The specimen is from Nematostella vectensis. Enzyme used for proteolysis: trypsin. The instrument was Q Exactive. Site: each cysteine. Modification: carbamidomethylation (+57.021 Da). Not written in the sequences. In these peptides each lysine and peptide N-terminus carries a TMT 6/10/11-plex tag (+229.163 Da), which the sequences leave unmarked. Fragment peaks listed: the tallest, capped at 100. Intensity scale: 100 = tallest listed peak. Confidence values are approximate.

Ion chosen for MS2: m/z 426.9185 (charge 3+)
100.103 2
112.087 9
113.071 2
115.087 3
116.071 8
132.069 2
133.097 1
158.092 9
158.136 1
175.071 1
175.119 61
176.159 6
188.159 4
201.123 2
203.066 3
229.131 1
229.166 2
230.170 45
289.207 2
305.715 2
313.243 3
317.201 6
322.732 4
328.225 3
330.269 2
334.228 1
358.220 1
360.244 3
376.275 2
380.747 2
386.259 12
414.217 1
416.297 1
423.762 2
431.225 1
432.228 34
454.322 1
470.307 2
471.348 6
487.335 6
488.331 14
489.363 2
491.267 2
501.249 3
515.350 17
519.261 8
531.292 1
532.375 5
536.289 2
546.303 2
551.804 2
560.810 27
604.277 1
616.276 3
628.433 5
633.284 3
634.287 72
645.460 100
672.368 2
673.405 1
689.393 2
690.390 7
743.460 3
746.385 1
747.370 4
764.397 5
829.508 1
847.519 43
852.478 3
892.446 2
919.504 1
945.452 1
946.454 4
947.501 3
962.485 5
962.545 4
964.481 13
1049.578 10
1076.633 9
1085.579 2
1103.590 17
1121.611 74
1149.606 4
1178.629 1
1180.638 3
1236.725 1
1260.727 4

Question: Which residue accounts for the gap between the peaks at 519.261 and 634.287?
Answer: Peak-to-peak difference 115.026; matches aspartate (D), residue mass 115.027.

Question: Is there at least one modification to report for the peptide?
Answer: None to report.

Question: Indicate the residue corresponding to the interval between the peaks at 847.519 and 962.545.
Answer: The residue matching the gap of 115.026 is aspartate (D), residue mass 115.027.

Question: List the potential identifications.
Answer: SDSDIKR
Certainty: 0.99

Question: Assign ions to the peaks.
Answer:
ion	m/z
imm. R-NH3	112.09
y(1)-NH3	158.09
internal DS-CO	175.07
y(1)	175.12
internal DS	203.07
intact tag	230.17
a(1)	289.21
b(1)	317.20
y(4)++	380.75
b(2)-H2O	414.22
b(2)	432.23
internal IK	471.35
a(3)	491.27
b(3)-H2O	501.25
y(2)-NH3	515.35
b(3)	519.26
y(2)	532.38
b(4)-H2O	616.28
y(3)-NH3	628.43
b(4)	634.29
y(3)	645.46
internal SDIK	673.41
y(4)-NH3	743.46
b(5)	747.37
y(5)-H2O	829.51
y(5)	847.52
y(6)	962.55